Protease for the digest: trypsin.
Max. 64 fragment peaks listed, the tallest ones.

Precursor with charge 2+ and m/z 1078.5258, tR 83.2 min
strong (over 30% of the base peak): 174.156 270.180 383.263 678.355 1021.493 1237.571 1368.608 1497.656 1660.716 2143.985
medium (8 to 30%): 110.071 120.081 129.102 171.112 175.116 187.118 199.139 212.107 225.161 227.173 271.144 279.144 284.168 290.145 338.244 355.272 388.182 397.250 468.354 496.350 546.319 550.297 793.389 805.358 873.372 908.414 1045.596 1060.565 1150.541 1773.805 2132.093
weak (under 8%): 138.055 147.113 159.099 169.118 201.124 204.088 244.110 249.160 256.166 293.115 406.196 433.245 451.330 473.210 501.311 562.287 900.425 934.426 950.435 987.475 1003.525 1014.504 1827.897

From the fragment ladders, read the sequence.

The precursor at m/z 1078.5258 with charge 2+ has a neutral mass of 2155.037 Da.

The y ions, taken from the C-terminus, build up from water plus a proton (19.018):
y1 175.116: +156.098 = R
y2 290.145: +115.029 = D
y4 550.297: +260.152 = maybe F + L/I; order not shown
y5 678.355: +128.058 = Q
y6 793.389: +115.034 = D
y7 908.414: +115.025 = D
y8 1021.493: +113.079 = L/I
y9 1150.541: +129.048 = E
y10 1237.571: +87.030 = S
y11 1368.608: +131.037 = M
y12 1497.656: +129.048 = E
y13 1660.716: +163.060 = Y
y14 1773.805: +113.089 = L/I
The last y ion falls 382.24 short of MH+, which corresponds to a gap (residues unknown)

b ions: N-terminus first, starting mass one proton (1.007):
b2 171.112: +170.105 = maybe A + V, or G + L/I; order not shown
b3 270.180: +99.068 = V
b4 383.263: +113.083 = L/I
b5 496.350: +113.087 = L/I

Putting the steps together: (170.105 Da)VLLYEMSELDDQ(260.152 Da)DR. This is not a full sequence. Leu and Ile weigh the same, so both are written L.

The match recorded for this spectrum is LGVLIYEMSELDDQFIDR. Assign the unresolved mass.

170.105 Da is LG, whose residues add up to 170.106.
260.152 Da is FI, whose residues add up to 260.152.
Total: 2155.051 Da calculated, 2155.037 Da from the precursor.

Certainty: 90%
Assigned peaks: 120.081 -> imm F; 171.112 -> b_2; 175.116 -> y_1; 227.173 -> int LI; 270.180 -> b_3; 290.145 -> y_2; 293.115 -> int YE; 355.272 -> a_4; 383.263 -> b_4; 406.196 -> int IYE; 468.354 -> a_5; 496.350 -> b_5; 550.297 -> y_4; 678.355 -> y_5; 793.389 -> y_6; 908.414 -> y_7; 1021.493 -> y_8; 1150.541 -> y_9; 1237.571 -> y_10; 1368.608 -> y_11; 1497.656 -> y_12; 1660.716 -> y_13; 1773.805 -> y_14